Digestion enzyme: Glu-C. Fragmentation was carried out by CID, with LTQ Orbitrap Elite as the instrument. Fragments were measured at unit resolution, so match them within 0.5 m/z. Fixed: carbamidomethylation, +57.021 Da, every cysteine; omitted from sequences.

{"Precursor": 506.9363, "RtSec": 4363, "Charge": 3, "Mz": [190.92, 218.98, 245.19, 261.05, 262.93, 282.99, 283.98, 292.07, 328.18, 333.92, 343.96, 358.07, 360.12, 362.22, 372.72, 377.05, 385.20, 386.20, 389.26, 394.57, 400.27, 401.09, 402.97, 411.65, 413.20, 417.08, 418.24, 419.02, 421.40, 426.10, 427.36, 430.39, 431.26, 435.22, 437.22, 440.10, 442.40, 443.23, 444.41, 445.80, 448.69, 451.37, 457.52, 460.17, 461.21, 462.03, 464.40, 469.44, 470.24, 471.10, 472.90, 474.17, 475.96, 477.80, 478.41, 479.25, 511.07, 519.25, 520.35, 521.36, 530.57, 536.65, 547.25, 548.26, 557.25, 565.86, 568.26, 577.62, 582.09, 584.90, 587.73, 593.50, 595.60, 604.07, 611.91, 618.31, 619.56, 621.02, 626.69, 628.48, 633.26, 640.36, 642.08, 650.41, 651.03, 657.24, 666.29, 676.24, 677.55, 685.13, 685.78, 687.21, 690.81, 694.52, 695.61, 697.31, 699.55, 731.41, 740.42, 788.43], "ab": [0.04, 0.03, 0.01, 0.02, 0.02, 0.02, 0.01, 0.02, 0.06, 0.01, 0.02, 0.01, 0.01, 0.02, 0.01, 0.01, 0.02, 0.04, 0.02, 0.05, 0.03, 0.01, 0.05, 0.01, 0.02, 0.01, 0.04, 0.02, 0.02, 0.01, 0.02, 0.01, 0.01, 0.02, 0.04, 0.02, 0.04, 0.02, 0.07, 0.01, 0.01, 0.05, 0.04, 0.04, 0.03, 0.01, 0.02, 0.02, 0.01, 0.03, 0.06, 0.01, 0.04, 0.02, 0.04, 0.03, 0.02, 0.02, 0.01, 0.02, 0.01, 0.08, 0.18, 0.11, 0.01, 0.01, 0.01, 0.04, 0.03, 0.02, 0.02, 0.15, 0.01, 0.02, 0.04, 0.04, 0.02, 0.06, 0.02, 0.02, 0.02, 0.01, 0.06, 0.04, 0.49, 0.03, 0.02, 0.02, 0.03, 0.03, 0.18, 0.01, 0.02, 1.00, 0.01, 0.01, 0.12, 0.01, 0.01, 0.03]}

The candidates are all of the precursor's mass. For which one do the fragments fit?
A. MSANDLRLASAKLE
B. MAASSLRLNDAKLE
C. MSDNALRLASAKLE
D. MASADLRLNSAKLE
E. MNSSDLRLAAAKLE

C. Matched b and y ions per candidate: 16 for A, 8 for B, 19 for C, 9 for D and 9 for E.

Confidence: 0.99
Peaks accounted for: b2 218.98; y2 261.05; y3 389.26; y4 460.17; y10²⁺ 536.65; y5 547.25; y11²⁺ 593.50; y6 618.31; y12²⁺ 651.03; y13²⁺ 694.52; b7 788.43